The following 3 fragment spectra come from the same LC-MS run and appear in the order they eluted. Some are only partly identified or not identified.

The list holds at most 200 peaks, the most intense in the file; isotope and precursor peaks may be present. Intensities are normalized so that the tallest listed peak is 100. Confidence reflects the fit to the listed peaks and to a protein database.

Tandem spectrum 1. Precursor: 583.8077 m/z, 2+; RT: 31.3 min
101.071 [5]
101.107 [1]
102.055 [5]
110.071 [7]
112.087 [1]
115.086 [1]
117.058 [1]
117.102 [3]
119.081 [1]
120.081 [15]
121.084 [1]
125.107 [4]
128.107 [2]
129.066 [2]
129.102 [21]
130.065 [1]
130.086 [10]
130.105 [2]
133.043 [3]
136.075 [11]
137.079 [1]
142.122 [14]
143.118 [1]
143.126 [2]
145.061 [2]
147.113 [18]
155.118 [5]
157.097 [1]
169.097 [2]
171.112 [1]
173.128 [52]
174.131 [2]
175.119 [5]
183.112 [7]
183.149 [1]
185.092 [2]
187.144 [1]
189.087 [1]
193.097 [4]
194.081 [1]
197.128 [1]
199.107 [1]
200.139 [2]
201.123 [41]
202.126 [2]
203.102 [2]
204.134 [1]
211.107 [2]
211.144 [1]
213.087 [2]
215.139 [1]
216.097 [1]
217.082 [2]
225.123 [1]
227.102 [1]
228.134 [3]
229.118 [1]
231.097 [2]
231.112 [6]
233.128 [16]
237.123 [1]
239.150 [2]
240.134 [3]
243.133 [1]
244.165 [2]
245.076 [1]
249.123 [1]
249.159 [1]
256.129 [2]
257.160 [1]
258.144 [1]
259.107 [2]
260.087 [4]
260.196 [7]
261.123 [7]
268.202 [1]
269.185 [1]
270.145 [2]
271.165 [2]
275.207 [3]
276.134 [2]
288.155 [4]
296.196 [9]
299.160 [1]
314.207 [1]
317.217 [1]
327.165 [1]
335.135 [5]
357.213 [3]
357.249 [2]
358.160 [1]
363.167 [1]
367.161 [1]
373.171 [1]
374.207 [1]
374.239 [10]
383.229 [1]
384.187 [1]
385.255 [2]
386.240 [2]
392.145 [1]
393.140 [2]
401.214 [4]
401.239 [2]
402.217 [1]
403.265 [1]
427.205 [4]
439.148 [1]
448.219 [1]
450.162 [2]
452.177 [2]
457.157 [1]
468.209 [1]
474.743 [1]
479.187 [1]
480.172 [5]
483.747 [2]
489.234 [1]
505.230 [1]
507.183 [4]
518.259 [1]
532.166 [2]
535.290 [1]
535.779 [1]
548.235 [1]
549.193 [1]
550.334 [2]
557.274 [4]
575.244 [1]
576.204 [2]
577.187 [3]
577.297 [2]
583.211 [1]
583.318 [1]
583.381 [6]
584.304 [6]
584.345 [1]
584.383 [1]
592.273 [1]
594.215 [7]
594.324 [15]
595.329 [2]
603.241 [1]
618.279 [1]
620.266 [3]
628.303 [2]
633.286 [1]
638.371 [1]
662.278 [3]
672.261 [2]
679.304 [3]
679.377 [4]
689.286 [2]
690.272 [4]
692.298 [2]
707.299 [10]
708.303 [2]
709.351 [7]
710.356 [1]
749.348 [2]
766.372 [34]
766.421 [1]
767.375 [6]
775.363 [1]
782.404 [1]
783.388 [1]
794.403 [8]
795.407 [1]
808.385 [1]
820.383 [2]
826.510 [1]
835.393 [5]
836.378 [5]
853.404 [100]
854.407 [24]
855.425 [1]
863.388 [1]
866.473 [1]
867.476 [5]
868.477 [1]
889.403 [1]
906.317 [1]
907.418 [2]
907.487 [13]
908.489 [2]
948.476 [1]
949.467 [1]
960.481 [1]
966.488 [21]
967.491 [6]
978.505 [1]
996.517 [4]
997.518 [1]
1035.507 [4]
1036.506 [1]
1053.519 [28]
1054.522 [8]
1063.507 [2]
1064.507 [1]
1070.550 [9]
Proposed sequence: no confident match

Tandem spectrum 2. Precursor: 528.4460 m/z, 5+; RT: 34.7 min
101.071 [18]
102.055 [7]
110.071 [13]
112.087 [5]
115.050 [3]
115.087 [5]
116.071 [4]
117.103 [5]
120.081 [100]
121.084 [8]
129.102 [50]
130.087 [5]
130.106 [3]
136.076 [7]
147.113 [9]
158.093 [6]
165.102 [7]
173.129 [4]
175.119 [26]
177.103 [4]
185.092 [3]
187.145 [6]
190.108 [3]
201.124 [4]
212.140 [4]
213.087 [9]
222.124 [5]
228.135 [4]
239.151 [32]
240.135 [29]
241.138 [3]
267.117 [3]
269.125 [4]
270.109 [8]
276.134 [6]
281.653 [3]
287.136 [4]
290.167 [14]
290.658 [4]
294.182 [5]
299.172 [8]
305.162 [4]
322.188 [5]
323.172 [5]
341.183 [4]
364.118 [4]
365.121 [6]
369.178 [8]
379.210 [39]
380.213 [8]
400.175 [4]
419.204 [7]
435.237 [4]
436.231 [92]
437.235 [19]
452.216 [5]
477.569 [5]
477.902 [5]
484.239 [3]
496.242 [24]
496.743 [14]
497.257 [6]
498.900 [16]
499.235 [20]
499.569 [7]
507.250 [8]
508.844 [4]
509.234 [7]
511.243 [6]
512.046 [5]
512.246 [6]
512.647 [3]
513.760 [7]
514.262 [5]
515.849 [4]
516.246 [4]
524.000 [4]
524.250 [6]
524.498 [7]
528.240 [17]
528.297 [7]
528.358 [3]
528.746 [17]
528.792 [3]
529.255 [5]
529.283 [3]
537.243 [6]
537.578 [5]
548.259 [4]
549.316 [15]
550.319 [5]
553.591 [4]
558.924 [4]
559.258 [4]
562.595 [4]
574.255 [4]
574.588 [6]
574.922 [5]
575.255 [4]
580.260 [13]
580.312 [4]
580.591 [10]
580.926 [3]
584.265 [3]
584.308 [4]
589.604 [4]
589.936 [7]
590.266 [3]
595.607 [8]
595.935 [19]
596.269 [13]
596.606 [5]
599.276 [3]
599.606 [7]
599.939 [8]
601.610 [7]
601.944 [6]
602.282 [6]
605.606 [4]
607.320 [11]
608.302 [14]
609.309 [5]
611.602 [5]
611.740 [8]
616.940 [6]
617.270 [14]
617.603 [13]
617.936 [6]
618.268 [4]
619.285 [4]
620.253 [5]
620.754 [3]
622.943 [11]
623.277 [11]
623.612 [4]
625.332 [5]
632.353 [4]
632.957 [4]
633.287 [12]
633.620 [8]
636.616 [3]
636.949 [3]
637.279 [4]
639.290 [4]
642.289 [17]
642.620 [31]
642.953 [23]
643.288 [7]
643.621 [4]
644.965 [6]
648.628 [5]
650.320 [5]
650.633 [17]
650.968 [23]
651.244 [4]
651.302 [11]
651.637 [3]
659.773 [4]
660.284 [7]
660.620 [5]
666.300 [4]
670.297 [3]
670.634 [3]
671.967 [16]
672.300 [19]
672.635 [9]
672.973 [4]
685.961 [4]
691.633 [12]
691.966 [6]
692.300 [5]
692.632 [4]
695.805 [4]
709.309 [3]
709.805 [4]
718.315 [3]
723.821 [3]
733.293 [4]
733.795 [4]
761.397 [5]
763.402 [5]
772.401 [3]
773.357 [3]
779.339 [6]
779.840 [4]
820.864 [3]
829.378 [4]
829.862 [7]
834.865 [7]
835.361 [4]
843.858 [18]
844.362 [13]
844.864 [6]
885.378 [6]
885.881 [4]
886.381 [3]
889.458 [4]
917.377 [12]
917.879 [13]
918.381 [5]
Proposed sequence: QKPDGVFQEDGPVIHQEM[Oxidation]IGGFR plus a calcium ion in place of two protons (+37.947 Da), site not determined [0.35]
What each peak is: 175.12 [y1 +R], 322.19 [y2 +F], 379.21 [y3 +G], 190.11 [y3++], 436.23 [y4 +G], 549.32 [y5 +I], 580.26 [y15+++], 622.94 [y16+++ +Q], 671.97 [y17+++ +F], 625.33 [b6], 772.40 [b7 +F], 620.25 [b11++], 718.32 [b13++ +PV], 562.60 [b15+++ +IH], 158.09 [y1-NH3], 305.16 [y2-NH3], 419.20 [y4-NH3], 632.35 [y6-CH4SO], 761.40 [y7-CH4SO], 889.46 [y8-CH4SO], 537.24 [y9-NH3++], 239.15 [b2-H2O], 240.14 [b2-NH3], 120.08 [b2-H2O++], 452.22 [b4-NH3], 509.23 [b5-NH3], 607.32 [b6-H2O], 608.30 [b6-NH3], 611.74 [b11-NH3++], 659.77 [b12-H2O++], 709.31 [b13-H2O++], 709.81 [b13-NH3++], 834.87 [b15-NH3++], 101.07 [a1], 115.05 [int. GG], 185.09 [int. PD-CO], 213.09 [int. PD], 228.14 [int. IGG], 270.11 [int. PDG], 276.13 [int. FQ], 341.18 [int. KPD], 369.18 [int. PDGV], 516.25 [int. PDGVF], 102.06 [immonium E], 110.07 [immonium H], 112.09 [immonium R-NH3], 241.14 [b2-NH3 isotope], 380.21 [y3 isotope], 437.24 [y4 isotope], 550.32 [y5 isotope], 580.59 [y15+++ isotope], 580.93 [y15+++ 2nd isotope], 609.31 [b6-NH3 isotope], 620.75 [b11++ isotope], 623.28 [y16+++ isotope], 623.61 [y16+++ 2nd isotope], 672.30 [y17+++ isotope], 672.64 [y17+++ 2nd isotope], 672.97 [y17+++ 3rd isotope], 835.36 [b15-NH3++ isotope]

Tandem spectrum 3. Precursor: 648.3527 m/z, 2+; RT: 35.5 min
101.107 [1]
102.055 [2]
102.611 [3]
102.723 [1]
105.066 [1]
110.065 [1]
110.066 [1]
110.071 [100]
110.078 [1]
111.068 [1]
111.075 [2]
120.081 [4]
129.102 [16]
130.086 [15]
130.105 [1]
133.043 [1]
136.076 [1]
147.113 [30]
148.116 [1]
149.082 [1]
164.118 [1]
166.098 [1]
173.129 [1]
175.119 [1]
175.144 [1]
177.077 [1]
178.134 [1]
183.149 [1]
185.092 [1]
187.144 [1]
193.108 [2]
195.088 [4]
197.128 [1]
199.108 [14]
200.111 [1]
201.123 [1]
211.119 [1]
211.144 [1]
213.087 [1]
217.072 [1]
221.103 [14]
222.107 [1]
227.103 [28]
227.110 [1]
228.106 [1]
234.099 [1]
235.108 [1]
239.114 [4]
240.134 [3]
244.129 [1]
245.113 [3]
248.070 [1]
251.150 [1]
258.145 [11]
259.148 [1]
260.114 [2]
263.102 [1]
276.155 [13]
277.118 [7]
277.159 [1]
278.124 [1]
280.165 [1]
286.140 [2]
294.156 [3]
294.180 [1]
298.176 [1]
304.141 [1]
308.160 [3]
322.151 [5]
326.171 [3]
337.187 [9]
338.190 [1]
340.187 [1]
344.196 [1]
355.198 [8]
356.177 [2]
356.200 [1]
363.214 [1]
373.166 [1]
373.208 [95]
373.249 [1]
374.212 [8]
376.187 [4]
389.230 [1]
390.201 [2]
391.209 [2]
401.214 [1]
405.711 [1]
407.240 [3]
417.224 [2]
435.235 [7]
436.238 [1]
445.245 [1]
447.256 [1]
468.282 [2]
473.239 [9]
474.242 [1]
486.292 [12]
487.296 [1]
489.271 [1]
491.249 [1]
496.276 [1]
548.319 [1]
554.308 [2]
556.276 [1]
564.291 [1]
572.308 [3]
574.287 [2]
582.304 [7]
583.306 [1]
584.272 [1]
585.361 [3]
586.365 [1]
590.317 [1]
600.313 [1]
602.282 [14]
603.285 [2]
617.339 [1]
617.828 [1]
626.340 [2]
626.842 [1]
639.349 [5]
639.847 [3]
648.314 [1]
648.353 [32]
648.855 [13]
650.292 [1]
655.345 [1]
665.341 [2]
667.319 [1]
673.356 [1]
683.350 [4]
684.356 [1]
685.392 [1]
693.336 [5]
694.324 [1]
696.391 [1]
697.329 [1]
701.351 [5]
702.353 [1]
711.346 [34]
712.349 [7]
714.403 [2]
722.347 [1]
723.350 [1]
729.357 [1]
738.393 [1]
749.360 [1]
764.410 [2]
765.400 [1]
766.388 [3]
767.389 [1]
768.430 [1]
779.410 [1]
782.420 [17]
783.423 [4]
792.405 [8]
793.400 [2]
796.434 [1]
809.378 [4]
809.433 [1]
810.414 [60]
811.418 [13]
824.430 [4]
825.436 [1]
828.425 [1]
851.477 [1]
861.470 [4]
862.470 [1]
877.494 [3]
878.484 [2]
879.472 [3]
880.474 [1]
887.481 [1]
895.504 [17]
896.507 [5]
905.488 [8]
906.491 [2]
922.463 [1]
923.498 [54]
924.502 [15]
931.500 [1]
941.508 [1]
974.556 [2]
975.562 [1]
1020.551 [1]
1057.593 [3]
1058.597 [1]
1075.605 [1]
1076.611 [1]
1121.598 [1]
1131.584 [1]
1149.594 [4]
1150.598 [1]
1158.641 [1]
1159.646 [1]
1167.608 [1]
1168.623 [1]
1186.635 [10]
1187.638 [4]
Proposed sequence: HT[Dehydrated]TIFEVLPEK [0.75]; or HTT[Dehydrated]IFEVLPEK [0.15]
What each peak is, taking the likeliest candidate: 147.11 [y1 +K], 276.16 [y2 +E], 373.21 [y3 +P], 486.29 [y4 +L], 585.36 [y5 +V], 714.40 [y6 +E], 861.47 [y7 +F], 974.56 [y8 +I], 1075.61 [y9 +T], 1158.64 [y10 +T[Dehydrated]], 221.10 [b2 +HT[Dehydrated]], 322.15 [b3 +T], 435.24 [b4 +I], 582.30 [b5 +F], 711.35 [b6 +E], 356.18 [b6++], 810.41 [b7 +V], 405.71 [b7++], 923.50 [b8 +L], 1020.55 [b9 +P], 1149.59 [b10 +E], 129.10 [y1-H2O], 130.09 [y1-NH3], 258.15 [y2-H2O], 355.20 [y3-H2O], 468.28 [y4-H2O], 696.39 [y6-H2O], 1057.59 [y9-H2O], 304.14 [b3-H2O], 417.22 [b4-H2O], 564.29 [b5-H2O], 693.34 [b6-H2O], 792.41 [b7-H2O], 905.49 [b8-H2O], 1131.58 [b10-H2O], 193.11 [a2], 294.16 [a3], 407.24 [a4], 554.31 [a5], 683.35 [a6], 782.42 [a7], 895.50 [a8], 1121.60 [a10], 639.35 [p-H2O++], 648.35 [p++], 183.15 [int. LP-CO], 185.09 [int. T[Dehydrated]T], 199.11 [int. PE-CO], 211.14 [int. LP], 227.10 [int. PE], 277.12 [int. FE], 280.17 [int. T[Dehydrated]TI-H2O], 298.18 [int. T[Dehydrated]TI], 340.19 [int. LPE], 376.19 [int. FEV], 390.20 [int. IFE], 445.25 [int. T[Dehydrated]TIF], 489.27 [int. IFEV], 491.25 [int. TIFE], 101.11 [immonium K], 102.06 [immonium E], 110.07 [immonium H], 120.08 [immonium F], 111.08 [immonium H isotope], 130.11 [y1-H2O isotope], 148.12 [y1 isotope], 200.11 [int. PE-CO isotope], 222.11 [b2 isotope], 228.11 [int. PE isotope], 259.15 [y2-H2O isotope], 277.16 [y2 isotope], 278.12 [int. FE isotope], 356.20 [y3-H2O isotope], 374.21 [y3 isotope], 436.24 [b4 isotope], 487.30 [y4 isotope], 583.31 [b5 isotope], 586.37 [y5 isotope], 639.85 [p-H2O++ isotope], 648.86 [p++ isotope], 684.36 [a6 isotope], 712.35 [b6 isotope], 783.42 [a7 isotope], 811.42 [b7 isotope], 862.47 [y7 isotope], 896.51 [a8 isotope], 906.49 [b8-H2O isotope], 924.50 [b8 isotope], 975.56 [y8 isotope], 1058.60 [y9-H2O isotope], 1076.61 [y9 isotope], 1150.60 [b10 isotope], 1159.65 [y10 isotope]

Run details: Origin (species): Mus musculus. Conditions of this sample: material: blood plasma. The digesting enzyme was trypsin. The experiment used HCD for fragmentation.